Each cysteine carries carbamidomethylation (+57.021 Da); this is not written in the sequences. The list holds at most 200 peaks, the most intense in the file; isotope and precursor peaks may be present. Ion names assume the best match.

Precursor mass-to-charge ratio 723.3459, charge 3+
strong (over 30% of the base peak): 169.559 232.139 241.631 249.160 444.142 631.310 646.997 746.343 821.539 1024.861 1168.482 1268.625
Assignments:
232.139 → y2
631.310 → y6
746.343 → y7
1268.625 → y12
Putative IDs:
  SGEENPASKPTPVQDVQGDGR | 0.60

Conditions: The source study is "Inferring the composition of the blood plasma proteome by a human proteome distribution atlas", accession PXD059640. Sample origin: Homo sapiens. Digested with trypsin. These are HCD spectra acquired on Q Exactive.